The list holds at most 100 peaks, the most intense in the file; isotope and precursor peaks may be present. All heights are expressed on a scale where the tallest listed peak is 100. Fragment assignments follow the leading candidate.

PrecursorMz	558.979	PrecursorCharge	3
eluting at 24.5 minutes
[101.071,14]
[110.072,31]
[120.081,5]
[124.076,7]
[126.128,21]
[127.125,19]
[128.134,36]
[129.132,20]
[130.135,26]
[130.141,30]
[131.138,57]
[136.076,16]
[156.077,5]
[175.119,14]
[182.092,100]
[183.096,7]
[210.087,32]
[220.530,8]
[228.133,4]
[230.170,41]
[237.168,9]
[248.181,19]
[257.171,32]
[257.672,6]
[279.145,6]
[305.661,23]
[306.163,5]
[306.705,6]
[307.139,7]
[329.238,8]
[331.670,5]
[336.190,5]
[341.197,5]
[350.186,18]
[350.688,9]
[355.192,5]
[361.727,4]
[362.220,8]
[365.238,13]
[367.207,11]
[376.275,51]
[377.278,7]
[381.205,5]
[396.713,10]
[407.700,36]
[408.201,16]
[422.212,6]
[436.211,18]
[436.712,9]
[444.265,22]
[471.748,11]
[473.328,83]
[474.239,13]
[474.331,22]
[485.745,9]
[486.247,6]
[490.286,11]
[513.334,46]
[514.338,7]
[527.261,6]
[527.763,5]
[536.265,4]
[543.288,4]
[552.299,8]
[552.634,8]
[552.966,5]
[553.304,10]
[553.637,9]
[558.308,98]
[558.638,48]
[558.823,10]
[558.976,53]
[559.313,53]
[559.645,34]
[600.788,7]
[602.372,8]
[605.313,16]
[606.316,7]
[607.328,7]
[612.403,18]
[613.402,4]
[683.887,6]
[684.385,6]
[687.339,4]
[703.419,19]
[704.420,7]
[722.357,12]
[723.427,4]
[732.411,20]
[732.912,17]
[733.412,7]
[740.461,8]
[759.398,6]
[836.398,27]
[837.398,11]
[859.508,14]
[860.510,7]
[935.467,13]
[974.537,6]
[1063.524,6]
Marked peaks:
376.275  y1
513.334  y2
257.171  y2²⁺
612.403  y3
306.705  y3²⁺
740.461  y4
329.238  b1
444.265  b2
607.328  b3
722.357  b4
836.398  b5
935.467  b6
1063.524  b7
723.427  y4-NH3
362.220  y4-NH3²⁺
553.304  prec-NH3³⁺
558.976  prec³⁺
101.071  Imm-Q
110.072  Imm-H
136.076  Imm-Y
230.170  whole tag
126.128  tag reporter
127.125  tag reporter
128.134  tag reporter
129.132  tag reporter
130.135  tag reporter
130.141  tag reporter
131.138  tag reporter
257.672  y2²⁺ isotope
377.278  y1 isotope
514.338  y2 isotope
553.637  prec-NH3³⁺ isotope
559.313  prec³⁺ isotope
559.645  prec³⁺ 2nd isotope
613.402  y3 isotope
837.398  b5 isotope
Best candidate: (+229.16)-VN(+0.98)YDNVQVHK(+229.16) 99%
Chemical formula: C69[13C]8H121N17[15N]2O22; Theoretical neutral mass: 1673.9143 Da; Intensity explained: 45%; Bonds covered: 9 of 9; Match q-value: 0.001; Precursor neutral mass: 1673.915 Da; Residues the ladder does not order: none

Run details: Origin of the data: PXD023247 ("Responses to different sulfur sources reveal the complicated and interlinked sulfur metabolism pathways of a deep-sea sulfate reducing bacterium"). organism=Oceanidesulfovibrio marinus. The protease used was trypsin. The peptide ions were fragmented by HCD; the mass spectrometer was Q Exactive Plus.